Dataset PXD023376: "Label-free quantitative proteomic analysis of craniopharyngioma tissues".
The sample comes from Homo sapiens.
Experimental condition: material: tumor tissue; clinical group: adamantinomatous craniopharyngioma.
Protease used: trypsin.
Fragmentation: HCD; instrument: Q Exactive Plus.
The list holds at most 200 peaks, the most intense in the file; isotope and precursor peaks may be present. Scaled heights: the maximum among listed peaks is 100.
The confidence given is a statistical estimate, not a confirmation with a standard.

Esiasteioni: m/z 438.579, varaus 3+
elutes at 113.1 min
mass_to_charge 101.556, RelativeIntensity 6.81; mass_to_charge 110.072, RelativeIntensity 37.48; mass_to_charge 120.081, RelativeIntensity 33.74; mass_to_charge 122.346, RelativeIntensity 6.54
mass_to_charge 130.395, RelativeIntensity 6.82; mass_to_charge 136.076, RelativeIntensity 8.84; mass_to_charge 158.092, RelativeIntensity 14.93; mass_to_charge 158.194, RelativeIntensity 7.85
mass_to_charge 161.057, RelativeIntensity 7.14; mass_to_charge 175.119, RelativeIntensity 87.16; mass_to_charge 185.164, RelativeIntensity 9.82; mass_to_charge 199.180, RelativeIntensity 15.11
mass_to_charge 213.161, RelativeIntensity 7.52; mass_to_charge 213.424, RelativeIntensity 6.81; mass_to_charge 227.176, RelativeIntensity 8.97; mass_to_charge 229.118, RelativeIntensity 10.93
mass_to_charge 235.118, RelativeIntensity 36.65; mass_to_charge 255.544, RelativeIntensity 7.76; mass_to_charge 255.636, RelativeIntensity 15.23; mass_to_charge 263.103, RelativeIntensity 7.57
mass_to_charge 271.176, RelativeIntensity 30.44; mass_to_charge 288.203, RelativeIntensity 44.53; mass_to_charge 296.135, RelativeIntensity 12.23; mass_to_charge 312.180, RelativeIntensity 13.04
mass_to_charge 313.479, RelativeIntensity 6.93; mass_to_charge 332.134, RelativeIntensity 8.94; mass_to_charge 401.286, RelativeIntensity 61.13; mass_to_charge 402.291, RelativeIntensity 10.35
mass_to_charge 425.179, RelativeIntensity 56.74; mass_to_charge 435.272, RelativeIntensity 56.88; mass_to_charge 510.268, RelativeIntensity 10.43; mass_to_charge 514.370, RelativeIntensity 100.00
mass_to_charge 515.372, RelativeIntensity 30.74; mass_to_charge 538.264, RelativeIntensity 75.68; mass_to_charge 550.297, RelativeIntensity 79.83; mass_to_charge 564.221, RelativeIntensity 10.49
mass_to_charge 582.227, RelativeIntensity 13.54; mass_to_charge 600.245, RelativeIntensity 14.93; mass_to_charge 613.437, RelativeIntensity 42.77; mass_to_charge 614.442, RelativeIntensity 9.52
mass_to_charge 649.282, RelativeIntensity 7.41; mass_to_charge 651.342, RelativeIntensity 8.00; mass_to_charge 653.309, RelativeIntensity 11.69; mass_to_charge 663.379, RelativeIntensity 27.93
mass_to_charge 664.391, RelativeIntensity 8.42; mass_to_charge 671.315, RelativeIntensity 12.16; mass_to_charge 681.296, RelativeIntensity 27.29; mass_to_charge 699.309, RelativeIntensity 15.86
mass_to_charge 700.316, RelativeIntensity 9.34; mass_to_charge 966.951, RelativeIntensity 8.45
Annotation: 175.119 = y1, 288.203 = y2, 435.272 = y3, 550.297 = y4, 663.379 = y5, 296.135 = b3, 425.179 = b4, 538.264 = b5, 651.342 = b6, 158.092 = y1-NH3, 271.176 = y2-NH3, 510.268 = a5, 199.180 = int(II-CO), 227.176 = int(II), 229.118 = int(LD), 263.103 = int(DF), 110.072 = Imm-H, 120.081 = Imm-F
Likeliest peptide: SAHEIILDFIR [99%]
PTMs: none | Elemental formula: C60H96N16O17 | Share of listed intensity explained: 53% | Bond coverage: 8 of 10 | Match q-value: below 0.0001 | Source protein: Protein spire homolog 1 (SPIRE1, Q08AE8) | Residues: 336-346 | Protein's organism: Homo sapiens | Observed mass: 1312.715 Da | Residues the ladder does not order: S1-H3